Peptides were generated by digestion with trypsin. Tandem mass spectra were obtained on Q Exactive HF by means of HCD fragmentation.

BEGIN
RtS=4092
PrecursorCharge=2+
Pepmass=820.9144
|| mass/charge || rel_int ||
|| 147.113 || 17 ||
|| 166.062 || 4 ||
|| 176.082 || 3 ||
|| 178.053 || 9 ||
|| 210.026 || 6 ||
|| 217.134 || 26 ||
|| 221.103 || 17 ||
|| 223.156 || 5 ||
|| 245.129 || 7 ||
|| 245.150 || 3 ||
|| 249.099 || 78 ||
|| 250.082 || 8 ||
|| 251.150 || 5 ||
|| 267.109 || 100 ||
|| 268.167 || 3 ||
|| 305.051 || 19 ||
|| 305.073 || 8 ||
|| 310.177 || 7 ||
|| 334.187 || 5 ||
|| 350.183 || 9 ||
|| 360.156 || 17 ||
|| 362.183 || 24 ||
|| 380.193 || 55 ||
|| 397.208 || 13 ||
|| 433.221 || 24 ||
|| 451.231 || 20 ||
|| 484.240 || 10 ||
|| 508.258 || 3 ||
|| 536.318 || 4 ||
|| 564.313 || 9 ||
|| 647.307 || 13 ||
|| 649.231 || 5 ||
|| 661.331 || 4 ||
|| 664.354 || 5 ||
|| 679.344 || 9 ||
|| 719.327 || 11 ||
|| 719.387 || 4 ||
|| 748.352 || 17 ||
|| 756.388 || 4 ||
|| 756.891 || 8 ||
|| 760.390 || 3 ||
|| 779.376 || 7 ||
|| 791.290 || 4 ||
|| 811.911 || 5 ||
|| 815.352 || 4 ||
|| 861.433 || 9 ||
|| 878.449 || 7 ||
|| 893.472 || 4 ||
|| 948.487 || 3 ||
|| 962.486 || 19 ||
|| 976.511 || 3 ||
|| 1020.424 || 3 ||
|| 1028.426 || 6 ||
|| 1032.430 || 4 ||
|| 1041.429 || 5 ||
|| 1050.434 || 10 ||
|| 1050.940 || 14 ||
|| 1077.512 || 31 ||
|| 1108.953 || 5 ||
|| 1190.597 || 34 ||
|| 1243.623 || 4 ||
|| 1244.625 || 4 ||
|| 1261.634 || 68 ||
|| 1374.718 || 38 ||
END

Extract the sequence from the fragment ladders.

From precursor m/z 820.9144 and charge 2+, the neutral mass comes to 1639.814 Da.

y-ion series, C-terminus onward, starting at 19.018 (water plus a proton):
y1 147.113: +128.095 = K
y2 310.177: +163.064 = Y
y3 397.208: +87.031 = S
y4 484.240: +87.032 = S
y5 647.307: +163.067 = Y
y6 748.352: +101.045 = T
y7 861.433: +113.081 = L/I
y8 962.486: +101.053 = T
y9 1077.512: +115.026 = D
y10 1190.597: +113.085 = L/I
y11 1261.634: +71.037 = A
y12 1374.718: +113.084 = L/I
Step from the final y ion to the whole peptide (MH+): 266.10 = a gap (could be E + H, in either order)

b series, read from the N-terminus, starting from a proton (1.007):
b2 267.109: +266.102 = a gap (could be E + H, in either order)
b3 380.193: +113.084 = L/I
b4 451.231: +71.038 = A
b5 564.313: +113.082 = L/I
b6 679.344: +115.031 = D
b8 893.472: +214.128 = a gap (could be L/I + T, in either order)
b? 1244.625: +351.153 = an unread stretch
From the final b ion to the whole peptide (MH+ minus water): 378.19 = an unread stretch

The steps fix [gap 266.102]LALDTLTYSSYK, where a mass stands for residues that they leave open. I and L are not distinguished.

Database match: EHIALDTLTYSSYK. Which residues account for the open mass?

- EH: calculated 266.102, observed 266.102
Peptide mass: 1639.809 Da (calculated).

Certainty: 99%
Annotated peaks:
147.113 → y_1+
223.156 → internal HI-CO
249.099 → b_2-H2O+
251.150 → internal HI
267.109 → b_2+
310.177 → y_2+
362.183 → b_3-H2O+
380.193 → b_3+
397.208 → y_3+
433.221 → b_4-H2O+
451.231 → b_4+
484.240 → y_4+
536.318 → a_5+
564.313 → b_5+
647.307 → y_5+
661.331 → b_6-H2O+
679.344 → b_6+
748.352 → y_6+
756.388 → y_13++
811.911 → precursor-H2O++
861.433 → y_7+
893.472 → b_8+
962.486 → y_8+
976.511 → b_9-H2O+
1077.512 → y_9+
1190.597 → y_10+
1243.623 → y_11-H2O+
1244.625 → b_11+
1261.634 → y_11+
1374.718 → y_12+